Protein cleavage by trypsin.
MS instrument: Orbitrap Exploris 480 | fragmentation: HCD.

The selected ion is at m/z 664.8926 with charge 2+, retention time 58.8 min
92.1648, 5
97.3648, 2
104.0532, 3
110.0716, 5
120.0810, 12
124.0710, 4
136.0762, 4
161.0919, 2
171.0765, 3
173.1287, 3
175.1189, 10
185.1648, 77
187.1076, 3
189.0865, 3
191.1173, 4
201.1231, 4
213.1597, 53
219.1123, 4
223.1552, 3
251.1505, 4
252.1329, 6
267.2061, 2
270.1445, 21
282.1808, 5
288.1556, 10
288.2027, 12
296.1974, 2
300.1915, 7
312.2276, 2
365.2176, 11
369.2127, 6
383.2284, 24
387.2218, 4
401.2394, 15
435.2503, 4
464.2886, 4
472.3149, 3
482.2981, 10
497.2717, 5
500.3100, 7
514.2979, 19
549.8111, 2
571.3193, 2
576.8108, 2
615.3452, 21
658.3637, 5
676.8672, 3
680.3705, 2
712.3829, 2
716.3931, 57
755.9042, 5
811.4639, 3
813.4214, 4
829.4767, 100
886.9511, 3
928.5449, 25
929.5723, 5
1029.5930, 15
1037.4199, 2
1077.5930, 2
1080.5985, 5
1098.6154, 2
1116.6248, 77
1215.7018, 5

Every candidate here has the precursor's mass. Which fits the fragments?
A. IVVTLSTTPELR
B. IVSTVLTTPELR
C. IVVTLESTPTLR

B, i.e. IVSTVLTTPELR. Matching the b and y ions to the spectrum gives 9 for A, 14 for B and 6 for C.

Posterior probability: 99%
Peak identities: y1 175.1189, y2 288.2027, y4 514.2979, y5 615.3452, y6 716.3931, y7 829.4767, y8 928.5449, y9 1029.5930, y10 1116.6248, y11 1215.7018, b2 213.1597, b3 300.1915, b4 401.2394, b5 500.3100, y4-NH3 497.2717, y7-H2O 811.4639, y10-H2O 1098.6154, y10-H2O²⁺ 549.8111, b3-H2O 282.1808, b4-H2O 383.2284, b5-H2O 482.2981, a2 185.1648, a5 472.3149, internal ST-CO 161.0919, internal ST-H2O 171.0765, internal TV-CO 173.1287, internal VS 187.1076, internal ST 189.0865, internal TV 201.1231, internal VST-H2O 270.1445, internal VST 288.1556, internal VSTV 387.2218